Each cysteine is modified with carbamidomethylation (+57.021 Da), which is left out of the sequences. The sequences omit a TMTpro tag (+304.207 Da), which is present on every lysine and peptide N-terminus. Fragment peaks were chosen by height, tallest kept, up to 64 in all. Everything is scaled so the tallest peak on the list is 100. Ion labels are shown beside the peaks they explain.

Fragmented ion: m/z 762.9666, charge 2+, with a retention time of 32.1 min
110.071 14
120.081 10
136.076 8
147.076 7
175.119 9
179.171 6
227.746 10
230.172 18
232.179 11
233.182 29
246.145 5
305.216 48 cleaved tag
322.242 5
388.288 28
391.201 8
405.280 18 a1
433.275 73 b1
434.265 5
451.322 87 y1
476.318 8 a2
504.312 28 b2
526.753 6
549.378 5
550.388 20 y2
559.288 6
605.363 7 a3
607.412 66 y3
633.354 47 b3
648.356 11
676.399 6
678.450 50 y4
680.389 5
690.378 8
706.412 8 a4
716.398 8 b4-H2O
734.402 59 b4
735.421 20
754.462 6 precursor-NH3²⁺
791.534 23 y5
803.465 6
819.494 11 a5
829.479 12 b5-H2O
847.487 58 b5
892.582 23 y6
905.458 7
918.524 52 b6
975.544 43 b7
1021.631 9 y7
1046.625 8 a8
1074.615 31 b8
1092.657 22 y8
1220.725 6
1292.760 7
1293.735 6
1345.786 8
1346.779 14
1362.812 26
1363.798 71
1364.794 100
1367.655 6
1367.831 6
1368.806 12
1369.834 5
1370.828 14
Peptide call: QAETLAGVK (confidence 0.99)
PTMs: only the fixed ones
Monoisotopic mass: 1523.9168 Da
Error: +1.2 ppm
Matched intensity: 61%
From protein: A-kinase anchor protein 12 (AKAP12, Q02952)
Protein positions: 1140-1148
Residues whose order the peaks leave open: none

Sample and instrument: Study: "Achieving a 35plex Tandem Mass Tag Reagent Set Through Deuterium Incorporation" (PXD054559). The origin of the sample is Homo sapiens. Experimental condition: material: cells. The proteins were cleaved with trypsin. The peptide ions were fragmented by HCD.